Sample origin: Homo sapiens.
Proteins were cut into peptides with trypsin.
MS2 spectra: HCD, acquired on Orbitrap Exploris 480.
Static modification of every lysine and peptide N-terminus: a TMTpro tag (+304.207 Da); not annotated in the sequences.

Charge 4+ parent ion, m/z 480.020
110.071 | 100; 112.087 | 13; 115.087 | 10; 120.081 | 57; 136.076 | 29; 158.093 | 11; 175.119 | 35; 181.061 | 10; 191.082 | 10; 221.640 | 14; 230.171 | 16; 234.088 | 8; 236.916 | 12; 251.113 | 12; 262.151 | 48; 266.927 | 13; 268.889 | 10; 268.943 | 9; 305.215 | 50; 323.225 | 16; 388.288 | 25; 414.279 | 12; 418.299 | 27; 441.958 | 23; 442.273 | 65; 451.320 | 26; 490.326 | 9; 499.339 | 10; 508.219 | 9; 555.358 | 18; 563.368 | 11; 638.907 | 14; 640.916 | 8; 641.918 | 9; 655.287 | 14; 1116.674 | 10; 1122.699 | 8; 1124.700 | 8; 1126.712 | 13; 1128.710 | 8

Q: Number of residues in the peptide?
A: It has 10 residues.

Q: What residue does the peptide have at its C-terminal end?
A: R, arginine.

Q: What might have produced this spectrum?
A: IFKQHFMDSR
Match probability: 99%

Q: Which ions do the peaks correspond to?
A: 110.07 imm H | 112.09 imm R-NH3 | 120.08 imm F | 158.09 y1-NH3 | 175.12 y1 | 262.15 y2 | 305.22 whole tag | 418.30 b1 | 499.34 b3^2 | 508.22 y4 | 563.37 b4^2 | 655.29 y5

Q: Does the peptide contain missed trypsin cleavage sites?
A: 1, C-terminal to K3.

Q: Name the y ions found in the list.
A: y1, y2, y4 and y5.

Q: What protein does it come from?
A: Mitochondrial Rho GTPase 1 (RHOT1, Q8IXI2), residues 510 to 519.

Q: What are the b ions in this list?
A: b1, b3 and b4.